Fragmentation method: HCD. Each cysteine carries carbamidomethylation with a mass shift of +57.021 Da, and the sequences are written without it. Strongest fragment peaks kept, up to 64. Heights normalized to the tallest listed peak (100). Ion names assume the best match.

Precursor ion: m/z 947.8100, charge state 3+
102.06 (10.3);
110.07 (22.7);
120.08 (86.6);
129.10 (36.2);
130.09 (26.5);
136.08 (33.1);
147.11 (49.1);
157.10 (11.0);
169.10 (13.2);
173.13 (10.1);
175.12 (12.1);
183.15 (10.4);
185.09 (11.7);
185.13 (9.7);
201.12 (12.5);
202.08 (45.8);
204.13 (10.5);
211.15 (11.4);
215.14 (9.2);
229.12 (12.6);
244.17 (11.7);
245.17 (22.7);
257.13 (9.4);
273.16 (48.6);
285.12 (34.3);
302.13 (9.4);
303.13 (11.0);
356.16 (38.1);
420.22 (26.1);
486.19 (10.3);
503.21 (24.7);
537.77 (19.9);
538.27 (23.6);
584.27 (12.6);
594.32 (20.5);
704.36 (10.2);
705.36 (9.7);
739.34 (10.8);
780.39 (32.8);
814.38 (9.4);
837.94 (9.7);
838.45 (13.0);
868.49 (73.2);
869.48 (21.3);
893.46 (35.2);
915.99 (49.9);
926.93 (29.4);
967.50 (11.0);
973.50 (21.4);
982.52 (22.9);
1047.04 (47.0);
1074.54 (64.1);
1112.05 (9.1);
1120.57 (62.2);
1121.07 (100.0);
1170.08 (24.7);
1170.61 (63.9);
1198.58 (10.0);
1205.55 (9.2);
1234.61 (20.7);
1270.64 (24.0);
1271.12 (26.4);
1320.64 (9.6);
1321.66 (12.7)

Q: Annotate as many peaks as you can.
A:
147.11,y1
594.32,y6
780.39,y8
893.46,y9
837.94,y16++
915.99,y18++
973.50,y19++
1047.04,y20++
1120.57,y21++
1170.08,y22++
1234.61,y23++
1320.64,y25++
202.08,b2
303.13,b3
503.21,b5
129.10,y1-H2O
130.09,y1-NH3
420.22,y4-H2O
705.36,y7-H2O
1112.05,y21-NH3++
285.12,b3-H2O
356.16,b4-H2O
486.19,b5-NH3
584.27,b6-H2O
157.10,int(GV)
185.09,int(PS)
201.12,int(EV-CO)
229.12,int(EV)
302.13,int(TAE)
102.06,E immonium
120.08,F immonium
838.45,y16++ 13C
1121.07,y21++ 13C

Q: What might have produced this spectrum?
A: SNTAEVFFDGVRVPSENVLGEVGSGFK (99%)

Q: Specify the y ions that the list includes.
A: y1, y6, y8, y9, y16, y18, y19, y20, y21, y22, y23 and y25.

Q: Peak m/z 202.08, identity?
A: mz=202.08; ion=b2; description=the first 2 residues (SN), charge 1+

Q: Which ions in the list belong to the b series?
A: b2, b3 and b5.